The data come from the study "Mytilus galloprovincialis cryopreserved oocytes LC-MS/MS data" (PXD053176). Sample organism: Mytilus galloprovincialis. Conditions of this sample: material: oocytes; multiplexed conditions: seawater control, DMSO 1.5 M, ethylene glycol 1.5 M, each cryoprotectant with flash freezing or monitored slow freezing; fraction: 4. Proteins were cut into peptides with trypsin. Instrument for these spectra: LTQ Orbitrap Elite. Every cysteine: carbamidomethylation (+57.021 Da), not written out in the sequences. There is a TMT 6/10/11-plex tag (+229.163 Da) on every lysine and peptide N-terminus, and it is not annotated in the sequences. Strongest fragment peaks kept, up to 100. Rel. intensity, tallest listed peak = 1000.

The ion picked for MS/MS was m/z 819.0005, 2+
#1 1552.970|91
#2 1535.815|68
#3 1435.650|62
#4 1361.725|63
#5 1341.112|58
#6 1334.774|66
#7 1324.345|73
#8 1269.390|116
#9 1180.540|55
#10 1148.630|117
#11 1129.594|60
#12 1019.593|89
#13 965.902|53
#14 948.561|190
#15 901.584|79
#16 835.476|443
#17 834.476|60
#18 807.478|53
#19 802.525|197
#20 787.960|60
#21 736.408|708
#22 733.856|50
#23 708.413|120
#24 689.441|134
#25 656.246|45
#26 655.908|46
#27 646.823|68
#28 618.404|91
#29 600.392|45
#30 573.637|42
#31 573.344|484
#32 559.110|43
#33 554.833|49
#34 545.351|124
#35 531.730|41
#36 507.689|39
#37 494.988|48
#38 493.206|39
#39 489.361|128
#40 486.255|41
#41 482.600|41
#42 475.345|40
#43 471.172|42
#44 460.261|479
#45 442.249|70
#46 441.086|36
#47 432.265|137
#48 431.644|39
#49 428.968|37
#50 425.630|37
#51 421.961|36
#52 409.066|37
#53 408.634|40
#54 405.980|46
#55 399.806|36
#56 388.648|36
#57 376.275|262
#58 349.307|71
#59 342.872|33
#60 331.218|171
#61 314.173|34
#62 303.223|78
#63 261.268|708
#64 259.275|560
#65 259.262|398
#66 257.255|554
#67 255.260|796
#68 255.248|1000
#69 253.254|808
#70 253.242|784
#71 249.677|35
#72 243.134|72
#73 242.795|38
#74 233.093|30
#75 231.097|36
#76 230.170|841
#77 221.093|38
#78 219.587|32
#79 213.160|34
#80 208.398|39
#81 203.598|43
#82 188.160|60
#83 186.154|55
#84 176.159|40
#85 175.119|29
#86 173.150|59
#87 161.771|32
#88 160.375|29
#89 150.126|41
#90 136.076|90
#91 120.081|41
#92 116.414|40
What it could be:
* TELYVIAEIK 0.99
Modified residues: only the fixed ones; Taxon: Mytilus galloprovincialis; Neutral mass: 1635.986 Da; Residues the ladder does not order: none
Labelled peaks: 376.275 (y_1+); 489.361 (y_2+); 618.404 (y_3+); 689.441 (y_4+); 802.525 (y_5+); 901.584 (y_6+); 331.218 (b_1+); 460.261 (b_2+); 573.344 (b_3+); 736.408 (b_4+); 835.476 (b_5+); 948.561 (b_6+); 1019.593 (b_7+); 1148.630 (b_8+); 600.392 (y_3-H2O+); 442.249 (b_2-H2O+); 303.223 (a_1+); 432.265 (a_2+); 545.351 (a_3+); 708.413 (a_4+); 807.478 (a_5+); 314.173 (int(IAE)); 136.076 (imm. Y); 230.170 (tag ion)